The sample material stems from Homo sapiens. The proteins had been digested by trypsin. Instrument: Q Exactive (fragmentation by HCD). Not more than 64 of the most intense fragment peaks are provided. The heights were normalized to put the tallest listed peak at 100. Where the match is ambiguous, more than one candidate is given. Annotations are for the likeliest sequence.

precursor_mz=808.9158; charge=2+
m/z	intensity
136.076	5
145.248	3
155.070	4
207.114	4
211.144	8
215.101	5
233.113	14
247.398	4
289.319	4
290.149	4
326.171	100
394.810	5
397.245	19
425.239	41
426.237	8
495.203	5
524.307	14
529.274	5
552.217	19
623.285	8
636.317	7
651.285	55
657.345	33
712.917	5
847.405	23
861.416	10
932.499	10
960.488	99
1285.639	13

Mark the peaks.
{"int. IP": 211.144, "y2-H2O": 215.101, "y2": 233.113, "int. PLD": 326.171, "int. PLDV": 425.239, "int. PLDVV": 524.307, "b10^2": 529.274, "b5": 552.217, "a6": 623.285, "b6": 651.285, "y6": 657.345, "b8": 847.405, "a9": 932.499, "b9": 960.488}

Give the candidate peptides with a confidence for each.
GNQHDVPVIPLDVVD - secure, 99%

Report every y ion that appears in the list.
y2 and y6.

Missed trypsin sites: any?
There are none.